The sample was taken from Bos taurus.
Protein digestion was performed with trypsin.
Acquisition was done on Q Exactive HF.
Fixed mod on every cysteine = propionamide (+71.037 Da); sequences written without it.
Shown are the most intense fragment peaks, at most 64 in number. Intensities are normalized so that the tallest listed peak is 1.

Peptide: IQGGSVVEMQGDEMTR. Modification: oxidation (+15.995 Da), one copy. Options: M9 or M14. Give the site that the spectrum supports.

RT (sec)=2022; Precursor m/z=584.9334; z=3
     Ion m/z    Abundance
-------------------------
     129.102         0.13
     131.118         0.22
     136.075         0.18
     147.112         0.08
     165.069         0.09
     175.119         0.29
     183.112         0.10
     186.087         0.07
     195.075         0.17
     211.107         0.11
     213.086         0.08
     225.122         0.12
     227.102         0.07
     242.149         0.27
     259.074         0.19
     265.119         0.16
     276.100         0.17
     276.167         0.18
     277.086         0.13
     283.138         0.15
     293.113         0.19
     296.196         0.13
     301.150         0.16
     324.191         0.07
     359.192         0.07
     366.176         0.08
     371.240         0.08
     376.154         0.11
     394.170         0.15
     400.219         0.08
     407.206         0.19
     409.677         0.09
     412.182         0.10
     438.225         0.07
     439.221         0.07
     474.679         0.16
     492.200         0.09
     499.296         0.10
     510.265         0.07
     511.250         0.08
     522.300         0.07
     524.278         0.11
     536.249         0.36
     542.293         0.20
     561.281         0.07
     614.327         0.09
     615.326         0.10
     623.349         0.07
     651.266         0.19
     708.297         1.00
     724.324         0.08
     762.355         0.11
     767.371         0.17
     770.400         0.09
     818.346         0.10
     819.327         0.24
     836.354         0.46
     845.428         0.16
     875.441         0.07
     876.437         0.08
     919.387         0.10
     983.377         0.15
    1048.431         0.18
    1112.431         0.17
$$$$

M9, not M14, is consistent with y4 at 536.249, y6 at 708.297 and y7 at 836.354. site: M9 | peptide: IQGGSVVEM[Oxidation]QGDEMTR.

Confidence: high
Peak assignments:
ion	m/z
y1	175.119
internal QG	186.087
b2-NH3	225.122
b2	242.149
internal EM[Oxidation]-H2O	259.074
internal M[Oxidation]Q	276.100
y2	276.167
internal EM[Oxidation]	277.086
internal GGSV	301.150
internal VEM[Oxidation]	376.154
y3	407.206
y7-H2O²⁺	409.677
y8²⁺	492.200
b6-H2O	524.278
y4	536.249
b6	542.293
b7-H2O	623.349
y5	651.266
y6	708.297
b8	770.400
y7-H2O	818.346
y7-NH3	819.327
y7	836.354
y8-CH4SO	919.387
y8	983.377
y9-CH4SO	1048.431
y9	1112.431